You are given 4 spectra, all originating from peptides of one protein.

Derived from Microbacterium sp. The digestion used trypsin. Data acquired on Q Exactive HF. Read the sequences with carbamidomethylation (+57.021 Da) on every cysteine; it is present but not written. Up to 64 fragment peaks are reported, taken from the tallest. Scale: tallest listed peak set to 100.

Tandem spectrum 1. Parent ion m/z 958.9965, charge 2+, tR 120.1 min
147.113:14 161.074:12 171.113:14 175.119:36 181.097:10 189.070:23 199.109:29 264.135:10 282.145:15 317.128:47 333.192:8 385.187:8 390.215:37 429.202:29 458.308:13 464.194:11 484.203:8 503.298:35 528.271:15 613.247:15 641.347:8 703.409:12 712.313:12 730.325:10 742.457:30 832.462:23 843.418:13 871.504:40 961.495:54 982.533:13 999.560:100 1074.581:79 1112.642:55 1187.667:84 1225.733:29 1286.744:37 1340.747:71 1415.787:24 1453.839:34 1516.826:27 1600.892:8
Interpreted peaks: y1 147.11; int LG 171.11; int PT-H2O 181.10; int PT 199.11; y2 333.19; y3 390.22; b5-H2O 484.20; y4 503.30; int PTTEV 528.27; b6-H2O 613.25; int PTTEVL 641.35; y6 703.41; b7-H2O 712.31; b7 730.33; y7 832.46; b8 843.42; y8 961.50; y9 1074.58; y10 1187.67; y11 1286.74; y12 1415.79; y13 1516.83
Sequence: DSPTTEVLLEESILGWK (prob. 99%)
Probably mixed in: GMQFLDLIQEGNLGLIR (2+), giving y1 175.12; b2 189.07; b3 317.13; y4 458.31; b4 464.19; y7 742.46; y8 871.50; y9 999.56; y10 1112.64; y11 1225.73; y12 1340.75; y13 1453.84

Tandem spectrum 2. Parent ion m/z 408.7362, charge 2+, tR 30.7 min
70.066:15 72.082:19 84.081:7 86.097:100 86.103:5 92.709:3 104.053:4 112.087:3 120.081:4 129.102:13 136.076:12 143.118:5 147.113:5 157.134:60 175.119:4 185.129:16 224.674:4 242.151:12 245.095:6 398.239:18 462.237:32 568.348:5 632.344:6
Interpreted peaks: imm(P) 70.07; imm(K-NH3) 84.08; imm(L/I) 86.10; imm(M) 104.05; y1-H2O 129.10; y1 147.11; a2 157.13; b2 185.13; b3 242.15; int PM(ox) 245.10; y4-CH4SO 398.24; y4 462.24; y6-CH4SO 568.35; y6 632.34
Sequence: ALGIPM(ox)AK (prob. 95%)

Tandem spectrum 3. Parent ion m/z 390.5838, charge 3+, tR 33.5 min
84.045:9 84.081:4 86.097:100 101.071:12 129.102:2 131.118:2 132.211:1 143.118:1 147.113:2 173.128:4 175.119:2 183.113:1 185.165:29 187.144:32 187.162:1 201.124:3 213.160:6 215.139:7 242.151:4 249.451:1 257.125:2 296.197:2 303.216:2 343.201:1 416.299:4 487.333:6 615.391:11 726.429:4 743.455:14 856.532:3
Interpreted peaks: imm(Q-NH3) 84.05; imm(K-NH3) 84.08; imm(L/I) 86.10; imm(Q) 101.07; y1-H2O 129.10; y1 147.11; int VT-CO 173.13; int VT-H2O 183.11; a2 185.17; int TL-CO 187.14; int VT 201.12; b2 213.16; int TL 215.14; int LQ 242.15; int QQ 257.13; b3-H2O 296.20; y2 303.22; int TLQ 343.20; y3 416.30; y4 487.33; y5 615.39; y6-NH3 726.43; y6 743.46; y7 856.53
Sequence: IVTLQQALRK (prob. 99%)

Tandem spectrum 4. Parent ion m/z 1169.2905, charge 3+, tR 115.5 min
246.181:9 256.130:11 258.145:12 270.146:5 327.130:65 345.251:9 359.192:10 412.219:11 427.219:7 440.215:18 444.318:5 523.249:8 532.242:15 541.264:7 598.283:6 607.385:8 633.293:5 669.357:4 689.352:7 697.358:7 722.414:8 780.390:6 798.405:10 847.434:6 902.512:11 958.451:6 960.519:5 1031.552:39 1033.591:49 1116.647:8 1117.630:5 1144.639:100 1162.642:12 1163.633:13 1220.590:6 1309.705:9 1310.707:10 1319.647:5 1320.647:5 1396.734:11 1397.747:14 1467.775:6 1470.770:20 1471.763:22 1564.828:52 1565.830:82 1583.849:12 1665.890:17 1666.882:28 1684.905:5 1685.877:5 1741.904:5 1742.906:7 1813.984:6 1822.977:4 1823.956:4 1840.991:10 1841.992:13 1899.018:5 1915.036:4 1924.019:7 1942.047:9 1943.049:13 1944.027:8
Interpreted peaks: y2 246.18; int PAS 256.13; int TGV 258.15; int TPA 270.15; int PND 327.13; y3 345.25; int TGVT 359.19; int PTLD 427.22; int IPND 440.22; y4 444.32; int PASFE 532.24; int PNDIT 541.26; int PNDITG 598.28; y5 607.39; b12-H2O²⁺ 669.36; int PTLDYV 689.35; y6 722.41; b8 902.51; b9 1031.55; y9 1033.59; a10 1116.65; b10 1144.64; y10 1162.64; precursor-NH3³⁺ 1163.63; y11 1309.71; y11 13C 1310.71; y12 1396.73; y12 13C 1397.75; y13 1467.78; b13 1470.77; b13 13C 1471.76; y14 1564.83; b14-H2O 1565.83; b14 1583.85; y15 1665.89; b15-H2O 1666.88; b15 1684.91; b16 1741.90; b16 13C 1742.91; b17-H2O 1822.98; b17-NH3 1823.96; b17 1840.99; b17 13C 1841.99; b18-H2O 1924.02; b18 1942.05; b18 13C 1943.05
Sequence: LALGYRLDEIPNDITGVTPASFEPTLDYVVVK (prob. 99%)

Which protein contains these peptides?
Carbamoyl phosphate synthase large chain (carB, A0AAJ5VEA5, Microbacterium maritypicum).

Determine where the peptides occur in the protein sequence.
DSPTTEVLLEESILGWK (198-214), LALGYRLDEIPNDITGVTPASFEPTLDYVVVK (326-357), IVTLQQALRK (432-441), ALGIPMAK (856-863).

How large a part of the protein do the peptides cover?
Sequence coverage: 67/1095 residues, 6%.